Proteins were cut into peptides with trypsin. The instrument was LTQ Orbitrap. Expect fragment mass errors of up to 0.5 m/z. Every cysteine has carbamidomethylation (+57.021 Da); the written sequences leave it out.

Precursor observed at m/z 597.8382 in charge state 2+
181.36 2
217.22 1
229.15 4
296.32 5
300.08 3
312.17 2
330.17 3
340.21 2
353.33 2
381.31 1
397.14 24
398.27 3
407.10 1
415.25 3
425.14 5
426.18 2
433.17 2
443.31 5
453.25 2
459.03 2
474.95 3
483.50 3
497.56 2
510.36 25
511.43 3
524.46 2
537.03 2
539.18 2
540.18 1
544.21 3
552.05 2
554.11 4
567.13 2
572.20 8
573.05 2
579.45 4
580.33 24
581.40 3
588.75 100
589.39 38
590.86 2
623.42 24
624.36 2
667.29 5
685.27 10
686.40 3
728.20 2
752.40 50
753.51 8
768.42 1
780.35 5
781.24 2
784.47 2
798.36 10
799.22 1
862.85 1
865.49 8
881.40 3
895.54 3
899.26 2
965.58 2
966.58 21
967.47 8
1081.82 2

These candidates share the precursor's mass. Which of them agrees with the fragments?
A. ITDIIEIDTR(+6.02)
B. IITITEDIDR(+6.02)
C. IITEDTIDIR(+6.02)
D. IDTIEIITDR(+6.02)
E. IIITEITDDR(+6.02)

(D)

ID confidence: 0.99
Labelled peaks:
m/z 229.15: b2
m/z 296.32: y2
m/z 330.17: b3
m/z 397.14: y3
m/z 398.27: y3 13C
m/z 415.25: a4
m/z 425.14: b4-H2O
m/z 443.31: b4
m/z 510.36: y4
m/z 511.43: y4 13C
m/z 572.20: b5
m/z 573.05: b5 13C
m/z 588.75: prec-H2O 2+
m/z 623.42: y5
m/z 624.36: y5 13C
m/z 667.29: b6-H2O
m/z 685.27: b6
m/z 686.40: b6 13C
m/z 752.40: y6
m/z 753.51: y6 13C
m/z 780.35: b7-H2O
m/z 781.24: b7-H2O 13C
m/z 798.36: b7
m/z 799.22: b7 13C
m/z 865.49: y7
m/z 881.40: b8-H2O
m/z 966.58: y8
m/z 967.47: y8 13C